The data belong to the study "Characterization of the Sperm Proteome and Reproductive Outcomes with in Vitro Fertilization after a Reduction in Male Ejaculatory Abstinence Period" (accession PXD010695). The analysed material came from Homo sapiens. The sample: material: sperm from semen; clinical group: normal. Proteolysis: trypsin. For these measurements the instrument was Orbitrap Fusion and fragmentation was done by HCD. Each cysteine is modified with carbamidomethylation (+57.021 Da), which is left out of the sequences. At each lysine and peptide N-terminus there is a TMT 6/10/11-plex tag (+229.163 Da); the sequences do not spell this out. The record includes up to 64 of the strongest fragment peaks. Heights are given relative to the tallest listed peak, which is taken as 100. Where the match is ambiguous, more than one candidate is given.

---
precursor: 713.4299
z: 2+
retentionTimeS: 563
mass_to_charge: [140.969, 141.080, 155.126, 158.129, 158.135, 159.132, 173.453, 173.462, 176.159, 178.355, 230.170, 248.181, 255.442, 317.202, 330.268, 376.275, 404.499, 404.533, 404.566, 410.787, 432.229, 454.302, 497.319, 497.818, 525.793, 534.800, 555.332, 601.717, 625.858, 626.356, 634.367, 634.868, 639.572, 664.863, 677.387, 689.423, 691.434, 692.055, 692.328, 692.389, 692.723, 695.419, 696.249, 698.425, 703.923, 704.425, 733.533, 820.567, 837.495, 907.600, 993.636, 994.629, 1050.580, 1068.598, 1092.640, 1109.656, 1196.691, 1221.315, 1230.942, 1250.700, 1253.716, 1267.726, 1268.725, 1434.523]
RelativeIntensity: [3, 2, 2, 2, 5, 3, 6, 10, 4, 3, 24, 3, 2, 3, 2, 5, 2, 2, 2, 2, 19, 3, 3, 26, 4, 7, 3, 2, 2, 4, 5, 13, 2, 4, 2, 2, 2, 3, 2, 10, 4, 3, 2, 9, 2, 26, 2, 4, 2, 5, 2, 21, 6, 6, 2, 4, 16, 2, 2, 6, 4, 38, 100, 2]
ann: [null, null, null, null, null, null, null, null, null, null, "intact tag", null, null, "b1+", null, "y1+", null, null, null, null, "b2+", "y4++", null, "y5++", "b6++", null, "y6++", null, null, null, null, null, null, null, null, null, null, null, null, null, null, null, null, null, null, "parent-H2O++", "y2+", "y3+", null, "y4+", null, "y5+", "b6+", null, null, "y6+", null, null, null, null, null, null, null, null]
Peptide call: SDSSSKK
How sure: confident, 99%
PTMs: only the fixed ones | Formula: C52[13C]12H111N12[15N]3O20 | Theoretical neutral mass: 1424.8443 Da | Precursor error: +0.6 ppm | Bond coverage: 6 of 6 | Protein match: Protein disulfide-isomerase A6 (PDIA6, Q15084) | Residues: 154-160 | Neutral mass: 1424.845 Da